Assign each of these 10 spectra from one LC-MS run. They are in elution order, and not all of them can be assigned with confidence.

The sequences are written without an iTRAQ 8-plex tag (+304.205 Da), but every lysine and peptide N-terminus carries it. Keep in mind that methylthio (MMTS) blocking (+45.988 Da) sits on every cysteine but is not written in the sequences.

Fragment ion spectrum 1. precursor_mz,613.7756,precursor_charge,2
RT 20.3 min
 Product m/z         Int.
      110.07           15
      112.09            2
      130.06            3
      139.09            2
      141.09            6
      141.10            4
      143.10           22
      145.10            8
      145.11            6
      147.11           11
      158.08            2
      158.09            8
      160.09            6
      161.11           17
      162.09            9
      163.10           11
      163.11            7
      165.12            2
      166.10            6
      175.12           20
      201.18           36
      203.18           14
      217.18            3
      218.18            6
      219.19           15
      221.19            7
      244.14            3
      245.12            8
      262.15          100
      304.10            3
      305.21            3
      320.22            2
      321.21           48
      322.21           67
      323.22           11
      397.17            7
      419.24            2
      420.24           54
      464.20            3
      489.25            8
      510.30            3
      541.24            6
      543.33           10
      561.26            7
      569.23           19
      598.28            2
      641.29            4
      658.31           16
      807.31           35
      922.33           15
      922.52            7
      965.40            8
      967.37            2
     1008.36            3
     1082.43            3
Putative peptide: DCPPSDSR
Posterior probability: 95%
Monoisotopic mass: 1225.5374 Da
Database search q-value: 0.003
Protein match: Cystatin domain-containing protein (T4A_4712, A0A0V1FVZ1)
Protein positions: 95-102
Annotated peaks: y2 (262.15), b1 (420.24), y7 (807.31), y1 (175.12), b2 (569.23), y6 (658.31), y2-NH3 (245.12), y1-NH3 (158.09), b6 (965.40), y5 (561.26), int(PPSD) (397.17), a2 (541.24), y6-NH3 (641.29), y2-H2O (244.14), y4 (464.20), R-NH3 immonium (112.09)

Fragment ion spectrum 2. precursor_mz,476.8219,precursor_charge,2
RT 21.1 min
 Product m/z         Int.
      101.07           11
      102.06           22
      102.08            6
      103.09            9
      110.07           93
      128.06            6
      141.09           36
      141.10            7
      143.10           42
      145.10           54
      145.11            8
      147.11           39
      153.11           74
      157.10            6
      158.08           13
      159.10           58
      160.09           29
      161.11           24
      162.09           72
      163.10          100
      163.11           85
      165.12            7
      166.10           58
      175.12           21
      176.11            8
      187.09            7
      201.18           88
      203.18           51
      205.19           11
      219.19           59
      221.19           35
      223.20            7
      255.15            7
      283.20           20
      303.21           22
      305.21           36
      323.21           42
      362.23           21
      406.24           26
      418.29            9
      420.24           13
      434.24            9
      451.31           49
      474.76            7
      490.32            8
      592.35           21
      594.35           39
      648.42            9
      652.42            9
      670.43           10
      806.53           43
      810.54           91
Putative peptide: no reliable match

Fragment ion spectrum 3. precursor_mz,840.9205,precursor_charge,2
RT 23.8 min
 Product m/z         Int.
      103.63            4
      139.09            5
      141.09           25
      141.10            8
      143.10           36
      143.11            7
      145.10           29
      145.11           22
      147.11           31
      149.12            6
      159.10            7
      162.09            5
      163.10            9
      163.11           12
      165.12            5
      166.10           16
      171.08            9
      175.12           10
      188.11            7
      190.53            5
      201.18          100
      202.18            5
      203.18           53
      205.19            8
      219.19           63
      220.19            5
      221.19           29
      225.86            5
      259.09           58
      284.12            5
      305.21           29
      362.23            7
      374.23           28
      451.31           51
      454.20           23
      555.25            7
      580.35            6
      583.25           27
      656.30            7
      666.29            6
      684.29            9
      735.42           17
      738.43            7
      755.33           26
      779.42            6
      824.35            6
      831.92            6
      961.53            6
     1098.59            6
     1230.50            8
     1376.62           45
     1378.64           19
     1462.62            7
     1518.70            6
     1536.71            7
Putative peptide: CETASTSAEK
Posterior probability: 90%
Monoisotopic mass: 1679.8320 Da
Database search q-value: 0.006
Annotated peaks: y1 (451.31), cleaved tag (305.21), b2 (583.25), b4 (755.33), b1 (454.20), b3 (684.29), a3 (656.30), a2 (555.25), y4 (738.43), b5-H2O (824.35), b3-H2O (666.29), precursor-H2O^2 (831.92), y2 (580.35), y8 (1098.59)

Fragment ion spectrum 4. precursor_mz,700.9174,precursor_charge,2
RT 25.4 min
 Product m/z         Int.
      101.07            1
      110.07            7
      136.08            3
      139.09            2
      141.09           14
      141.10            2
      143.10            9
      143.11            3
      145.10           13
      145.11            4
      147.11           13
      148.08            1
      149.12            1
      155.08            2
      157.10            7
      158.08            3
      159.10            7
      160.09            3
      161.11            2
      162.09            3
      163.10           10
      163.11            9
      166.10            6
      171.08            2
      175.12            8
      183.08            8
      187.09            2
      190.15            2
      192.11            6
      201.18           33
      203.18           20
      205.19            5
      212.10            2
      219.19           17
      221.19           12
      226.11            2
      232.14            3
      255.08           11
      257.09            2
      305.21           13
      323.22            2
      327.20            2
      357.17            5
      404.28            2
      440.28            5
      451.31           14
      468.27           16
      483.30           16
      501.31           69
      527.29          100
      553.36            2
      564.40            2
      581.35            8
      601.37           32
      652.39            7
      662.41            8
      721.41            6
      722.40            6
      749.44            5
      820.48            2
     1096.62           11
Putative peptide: YIASPNK
Posterior probability: 75%
Annotated peaks: b1 (468.27), y1 (451.31), cleaved tag (305.21), y3 (662.41), b2 (581.35), b3 (652.39), b4-H2O (721.41), a1 (440.28), y4 (749.44), Y immonium (136.08), y5 (820.48), a2 (553.36)

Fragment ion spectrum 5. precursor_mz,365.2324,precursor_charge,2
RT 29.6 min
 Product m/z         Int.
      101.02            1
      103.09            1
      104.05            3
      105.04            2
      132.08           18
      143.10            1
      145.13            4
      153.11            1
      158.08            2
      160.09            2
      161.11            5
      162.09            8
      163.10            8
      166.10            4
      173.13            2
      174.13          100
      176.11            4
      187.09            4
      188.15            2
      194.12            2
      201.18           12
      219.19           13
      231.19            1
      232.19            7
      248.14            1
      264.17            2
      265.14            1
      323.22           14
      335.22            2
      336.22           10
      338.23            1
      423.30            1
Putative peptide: no peptide assigned

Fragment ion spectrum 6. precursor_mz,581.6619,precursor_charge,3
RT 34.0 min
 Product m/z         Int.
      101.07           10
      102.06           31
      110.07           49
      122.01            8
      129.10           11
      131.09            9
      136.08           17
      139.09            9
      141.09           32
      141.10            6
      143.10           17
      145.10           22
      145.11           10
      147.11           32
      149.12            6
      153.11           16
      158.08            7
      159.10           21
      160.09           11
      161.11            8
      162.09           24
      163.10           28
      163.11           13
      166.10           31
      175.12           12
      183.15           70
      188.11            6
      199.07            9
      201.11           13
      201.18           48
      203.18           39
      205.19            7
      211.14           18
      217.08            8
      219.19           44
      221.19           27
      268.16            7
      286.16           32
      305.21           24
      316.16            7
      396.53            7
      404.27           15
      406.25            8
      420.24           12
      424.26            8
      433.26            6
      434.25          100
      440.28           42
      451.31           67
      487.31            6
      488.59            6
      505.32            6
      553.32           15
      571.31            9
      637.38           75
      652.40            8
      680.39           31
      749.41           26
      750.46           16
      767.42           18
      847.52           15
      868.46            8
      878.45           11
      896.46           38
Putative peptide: EFVSEPIGEK
Posterior probability: 98%
Monoisotopic mass: 1741.9712 Da
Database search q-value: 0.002
Protein match: Barrier-to-autointegration factor 1 (baf-1, A0A0V0Y7M8)
Protein positions: 13-22
Annotated peaks: b1 (434.25), y3 (637.38), y1 (451.31), b5 (896.46), b3 (680.39), E immonium (102.06), b4-H2O (749.41), b4 (767.42), y4 (750.46), y5 (847.52), a2 (553.32), b5-H2O (878.45), a3 (652.40), a5 (868.46), a1 (406.25), y5^2 (424.26), int(PIG) (268.16)

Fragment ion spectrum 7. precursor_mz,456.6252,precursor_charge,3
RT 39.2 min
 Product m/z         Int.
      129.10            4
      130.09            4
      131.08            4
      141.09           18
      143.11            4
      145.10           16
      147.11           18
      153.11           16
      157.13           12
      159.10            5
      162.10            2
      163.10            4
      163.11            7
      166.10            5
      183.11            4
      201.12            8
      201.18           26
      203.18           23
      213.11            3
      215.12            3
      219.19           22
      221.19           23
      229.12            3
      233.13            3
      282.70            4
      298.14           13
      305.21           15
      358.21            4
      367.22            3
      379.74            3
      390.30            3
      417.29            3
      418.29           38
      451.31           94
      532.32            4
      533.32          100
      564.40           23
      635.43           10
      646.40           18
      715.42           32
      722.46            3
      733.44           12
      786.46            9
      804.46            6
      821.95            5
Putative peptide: no confident match

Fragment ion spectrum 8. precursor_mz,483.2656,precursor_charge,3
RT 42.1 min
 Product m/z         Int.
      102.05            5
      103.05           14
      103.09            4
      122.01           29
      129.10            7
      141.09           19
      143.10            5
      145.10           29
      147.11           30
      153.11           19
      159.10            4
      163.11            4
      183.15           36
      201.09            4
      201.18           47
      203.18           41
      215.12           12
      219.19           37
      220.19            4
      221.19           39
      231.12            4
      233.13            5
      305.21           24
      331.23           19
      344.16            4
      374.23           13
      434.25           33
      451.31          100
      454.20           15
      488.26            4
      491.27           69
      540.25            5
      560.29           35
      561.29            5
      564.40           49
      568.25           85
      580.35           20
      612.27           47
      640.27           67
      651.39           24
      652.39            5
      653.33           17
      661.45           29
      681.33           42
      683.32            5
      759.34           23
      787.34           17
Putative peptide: EGCFPLK
Posterior probability: 90%
Monoisotopic mass: 1446.7825 Da
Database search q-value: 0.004
Annotated peaks: y1 (451.31), b2 (491.27), b3 (640.27), y2 (564.40), a3 (612.27), b1 (434.25), y3 (661.45), cleaved tag (305.21), a4 (759.34), y3^2 (331.23), b4 (787.34), E immonium (102.05)

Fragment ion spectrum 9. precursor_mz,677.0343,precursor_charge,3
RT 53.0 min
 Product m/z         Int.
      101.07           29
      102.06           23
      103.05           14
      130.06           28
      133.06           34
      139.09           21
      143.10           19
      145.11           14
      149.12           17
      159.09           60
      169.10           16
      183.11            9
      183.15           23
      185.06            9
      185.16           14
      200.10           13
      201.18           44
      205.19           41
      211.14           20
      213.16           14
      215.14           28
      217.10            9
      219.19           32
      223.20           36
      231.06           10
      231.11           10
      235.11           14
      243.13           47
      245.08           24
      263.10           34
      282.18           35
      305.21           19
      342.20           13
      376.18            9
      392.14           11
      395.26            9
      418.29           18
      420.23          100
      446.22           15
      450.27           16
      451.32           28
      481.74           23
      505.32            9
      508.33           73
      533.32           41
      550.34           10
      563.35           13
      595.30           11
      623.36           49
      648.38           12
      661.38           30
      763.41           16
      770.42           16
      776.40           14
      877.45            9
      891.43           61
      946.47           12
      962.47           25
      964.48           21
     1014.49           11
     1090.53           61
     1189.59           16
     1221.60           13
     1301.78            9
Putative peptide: DIQDNM[Oxidation]IELWK
Posterior probability: 30%
Annotated peaks: b1 (420.23), W immonium (159.09), b2 (533.32), b3 (661.38), Q immonium (101.07), y1 (451.32), E immonium (102.06), cleaved tag (305.21), b4 (776.40), a2 (505.32)

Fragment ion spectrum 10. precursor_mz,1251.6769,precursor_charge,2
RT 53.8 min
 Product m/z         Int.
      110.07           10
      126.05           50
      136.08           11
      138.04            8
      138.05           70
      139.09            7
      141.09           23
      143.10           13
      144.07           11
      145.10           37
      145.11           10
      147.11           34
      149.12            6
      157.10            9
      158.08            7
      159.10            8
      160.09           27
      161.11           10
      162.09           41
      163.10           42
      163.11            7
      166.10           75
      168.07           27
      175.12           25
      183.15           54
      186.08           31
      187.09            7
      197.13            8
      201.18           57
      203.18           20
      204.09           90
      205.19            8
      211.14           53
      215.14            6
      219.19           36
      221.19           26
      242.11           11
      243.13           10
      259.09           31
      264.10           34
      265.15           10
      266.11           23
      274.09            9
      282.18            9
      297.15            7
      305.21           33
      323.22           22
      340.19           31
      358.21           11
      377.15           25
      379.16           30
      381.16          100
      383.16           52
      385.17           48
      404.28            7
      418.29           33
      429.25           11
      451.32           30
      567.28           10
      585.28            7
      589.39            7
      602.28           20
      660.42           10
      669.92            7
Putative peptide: no peptide assigned

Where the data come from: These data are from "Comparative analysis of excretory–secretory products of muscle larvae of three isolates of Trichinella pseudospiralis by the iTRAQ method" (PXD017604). The analysed material came from Trichinella pseudospiralis. Protein cleavage by trypsin. Acquisition was done on Q Exactive.